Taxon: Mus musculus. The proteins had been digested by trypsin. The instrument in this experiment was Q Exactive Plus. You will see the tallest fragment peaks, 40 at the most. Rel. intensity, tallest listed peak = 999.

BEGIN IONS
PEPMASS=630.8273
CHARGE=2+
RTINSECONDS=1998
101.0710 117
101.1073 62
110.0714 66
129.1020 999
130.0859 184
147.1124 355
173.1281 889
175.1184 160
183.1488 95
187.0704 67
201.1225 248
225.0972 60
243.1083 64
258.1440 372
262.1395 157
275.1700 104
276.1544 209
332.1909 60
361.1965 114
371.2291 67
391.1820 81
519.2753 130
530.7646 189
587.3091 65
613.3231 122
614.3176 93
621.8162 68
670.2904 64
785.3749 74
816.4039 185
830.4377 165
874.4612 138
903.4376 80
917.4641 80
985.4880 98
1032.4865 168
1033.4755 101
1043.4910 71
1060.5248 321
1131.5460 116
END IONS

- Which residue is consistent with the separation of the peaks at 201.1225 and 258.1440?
  A gap of 57.0215 fits glycine (G), residue mass 57.0215.

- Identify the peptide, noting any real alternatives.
  SLGENQIKDEK
Confidence: 99%

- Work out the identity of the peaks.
  147.1124 [y1]; 276.1544 [y2]; 391.1820 [y3]; 519.2753 [y4]; 874.4612 [y7]; 1060.5248 [y9]; 530.7646 [y9^2]; 587.3091 [y10^2]; 201.1225 [b2]; 258.1440 [b3]; 985.4880 [b9]; 129.1020 [y1-18]; 130.0859 [y1-17]; 1043.4910 [y9-17]; 173.1281 [a2]; 621.8162 [parent-18^2]; 187.0704 [internal GE]; 243.1083 [internal NQ]; 101.0710 [imm. Q]; 101.1073 [imm. K]

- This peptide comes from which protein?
  Caldesmon 1 (Cald1, E9QA16), residues 200 to 210.